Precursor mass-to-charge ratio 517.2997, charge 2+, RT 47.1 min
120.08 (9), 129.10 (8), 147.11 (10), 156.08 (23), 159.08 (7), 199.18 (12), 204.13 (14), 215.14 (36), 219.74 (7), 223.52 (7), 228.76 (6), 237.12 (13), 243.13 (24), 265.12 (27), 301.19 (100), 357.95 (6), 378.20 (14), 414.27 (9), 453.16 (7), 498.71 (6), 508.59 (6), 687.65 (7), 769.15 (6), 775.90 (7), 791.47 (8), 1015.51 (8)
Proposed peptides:
#1 LETYIIPGK [99%]
PTMs: none
Elemental formula: C49H80N10O14
Precursor error: -0.7 ppm
Intensity explained: 68%
Bond coverage: 5 of 8
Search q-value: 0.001
From protein: Aspartate 1-decarboxylase (panD, A0A9Q3LD18)
Observed mass: 1032.585 Da
Order taken from the database: L1-E2, T3-I5
Marked peaks: 129.10 (y1-H2O) | 147.11 (y1) | 204.13 (y2) | 215.14 (a2) | 237.12 (int. TY-CO) | 243.13 (b2) | 265.12 (int. TY) | 301.19 (y3) | 378.20 (int. TYI) | 414.27 (y4) | 791.47 (y7)

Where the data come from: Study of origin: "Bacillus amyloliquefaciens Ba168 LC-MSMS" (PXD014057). The biological source of the sample is Bacillus amyloliquefaciens. Experimental condition: strain: Ba168 (CGMCC 6462); material: culture supernatant proteins; medium: inorganic nitrogen medium (glucose, ammonium sulfate); time: 72 h; extract: ammonium sulfate precipitate, tryptic digest. The protease here was trypsin. Acquisition was done on Q Exactive.